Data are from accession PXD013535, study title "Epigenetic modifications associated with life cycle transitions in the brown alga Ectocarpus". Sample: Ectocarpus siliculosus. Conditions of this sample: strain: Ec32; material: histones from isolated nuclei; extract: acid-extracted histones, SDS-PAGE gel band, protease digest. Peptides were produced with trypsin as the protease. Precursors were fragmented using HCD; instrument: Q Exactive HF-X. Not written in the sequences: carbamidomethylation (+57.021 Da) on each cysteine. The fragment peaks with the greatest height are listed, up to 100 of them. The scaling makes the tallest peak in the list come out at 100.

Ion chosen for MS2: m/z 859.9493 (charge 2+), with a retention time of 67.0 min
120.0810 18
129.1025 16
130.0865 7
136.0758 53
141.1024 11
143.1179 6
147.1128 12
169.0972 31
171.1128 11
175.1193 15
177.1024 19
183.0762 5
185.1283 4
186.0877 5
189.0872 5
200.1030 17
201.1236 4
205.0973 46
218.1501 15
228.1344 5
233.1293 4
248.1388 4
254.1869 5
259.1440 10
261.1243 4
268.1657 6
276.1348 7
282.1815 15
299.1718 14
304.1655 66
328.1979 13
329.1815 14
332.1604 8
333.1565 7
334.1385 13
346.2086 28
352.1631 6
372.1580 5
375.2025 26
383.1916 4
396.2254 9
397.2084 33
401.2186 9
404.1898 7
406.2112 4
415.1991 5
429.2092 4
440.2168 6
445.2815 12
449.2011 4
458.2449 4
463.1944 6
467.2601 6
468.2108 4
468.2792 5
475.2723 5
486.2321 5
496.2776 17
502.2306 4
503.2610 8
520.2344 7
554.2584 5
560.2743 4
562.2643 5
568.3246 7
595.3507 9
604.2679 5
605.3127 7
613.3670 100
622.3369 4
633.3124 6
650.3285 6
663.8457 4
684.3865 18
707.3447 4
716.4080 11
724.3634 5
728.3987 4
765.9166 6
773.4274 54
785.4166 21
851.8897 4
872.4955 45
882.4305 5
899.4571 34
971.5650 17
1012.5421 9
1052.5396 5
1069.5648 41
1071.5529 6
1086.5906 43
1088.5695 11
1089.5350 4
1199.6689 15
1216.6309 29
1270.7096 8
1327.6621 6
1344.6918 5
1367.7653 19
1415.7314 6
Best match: GFVAQFGINGDPAVQAK
Confidence: 99%
PTMs: none
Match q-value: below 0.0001
Source protein: peptidylprolyl isomerase (Esi_0074_0004, D8LSI0)
Residues: 150-166
Ion assignments: 120.0810 = Imm-F, 129.1025 = y1-H2O, 130.0865 = y1-NH3, 141.1024 = internal-PA-CO, 143.1179 = internal-VA-CO, 147.1128 = y1, 169.0972 = internal-PA, 171.1128 = internal-VA, 177.1024 = a2, 200.1030 = internal-AQ, 201.1236 = y2-NH3, 205.0973 = b2, 218.1501 = y2, 228.1344 = internal-IN, 248.1388 = internal-QF-CO, 268.1657 = internal-PAV, 276.1348 = internal-QF, 299.1718 = internal-VAQ, 304.1655 = b3, 328.1979 = y3-H2O, 329.1815 = y3-NH3, 333.1565 = internal-QFG, 346.2086 = y3, 375.2025 = b4, 383.1916 = internal-DPAV, 396.2254 = internal-PAVQ, 404.1898 = internal-AQFG, 445.2815 = y4, 467.2601 = internal-PAVQA, 486.2321 = b5-NH3, 503.2610 = b5, 613.3670 = y6, 622.3369 = a6, 650.3285 = b6, 663.8457 = y13-H2O 2+, 707.3447 = b7, 728.3987 = y7, 785.4166 = y8, 882.4305 = y9-NH3, 899.4571 = y9, 1012.5421 = y10, 1052.5396 = y11-NH3, 1069.5648 = y11, 1216.6309 = y12, 1327.6621 = y13-NH3, 1344.6918 = y13, 1415.7314 = y14